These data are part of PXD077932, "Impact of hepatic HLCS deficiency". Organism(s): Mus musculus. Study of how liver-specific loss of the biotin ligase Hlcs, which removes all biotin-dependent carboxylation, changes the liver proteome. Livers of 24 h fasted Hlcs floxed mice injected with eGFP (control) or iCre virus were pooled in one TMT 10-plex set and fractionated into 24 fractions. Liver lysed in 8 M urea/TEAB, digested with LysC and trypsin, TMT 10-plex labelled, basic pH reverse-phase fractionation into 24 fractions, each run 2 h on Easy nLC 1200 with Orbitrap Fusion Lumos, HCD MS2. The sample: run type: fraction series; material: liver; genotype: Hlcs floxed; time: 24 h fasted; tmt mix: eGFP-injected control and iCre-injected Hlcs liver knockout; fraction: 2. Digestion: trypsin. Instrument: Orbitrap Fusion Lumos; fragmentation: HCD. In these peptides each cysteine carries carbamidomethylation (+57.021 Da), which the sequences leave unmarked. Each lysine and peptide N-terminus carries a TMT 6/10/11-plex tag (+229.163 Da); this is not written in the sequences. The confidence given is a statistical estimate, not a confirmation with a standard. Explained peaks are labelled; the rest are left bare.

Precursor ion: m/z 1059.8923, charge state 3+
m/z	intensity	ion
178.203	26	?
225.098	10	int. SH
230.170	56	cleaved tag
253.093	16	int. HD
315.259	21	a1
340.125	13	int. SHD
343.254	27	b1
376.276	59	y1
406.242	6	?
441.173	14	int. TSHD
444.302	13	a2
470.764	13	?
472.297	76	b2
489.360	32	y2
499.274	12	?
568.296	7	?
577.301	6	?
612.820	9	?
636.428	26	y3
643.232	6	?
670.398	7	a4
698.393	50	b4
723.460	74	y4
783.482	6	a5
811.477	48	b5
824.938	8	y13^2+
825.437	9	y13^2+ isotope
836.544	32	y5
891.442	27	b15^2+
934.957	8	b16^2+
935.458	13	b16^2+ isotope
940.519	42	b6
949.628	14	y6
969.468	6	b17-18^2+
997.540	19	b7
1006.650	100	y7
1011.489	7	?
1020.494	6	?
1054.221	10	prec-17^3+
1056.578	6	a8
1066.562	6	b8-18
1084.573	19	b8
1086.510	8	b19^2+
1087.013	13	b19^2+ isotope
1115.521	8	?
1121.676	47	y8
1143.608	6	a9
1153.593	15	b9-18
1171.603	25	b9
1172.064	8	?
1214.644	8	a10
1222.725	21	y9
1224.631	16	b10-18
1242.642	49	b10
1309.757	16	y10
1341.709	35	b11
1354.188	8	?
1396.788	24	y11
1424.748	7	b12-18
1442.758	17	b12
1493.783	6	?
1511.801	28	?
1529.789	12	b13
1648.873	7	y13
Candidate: IEPELEGSSAVTSHDSSTN[+0.9840]GLISFIK
Assignment confidence: 99%
Modifications: deamidation on N19; Calculated mass: 3176.6494 Da; Precursor mass error: +1.8 ppm; Share of listed intensity explained: 88%; Cleavages seen: 23 of 25; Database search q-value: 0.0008; Species: Mus musculus; Measured neutral mass: 3176.655 Da; Residues whose order the peaks leave open: P3-E4, H14-D15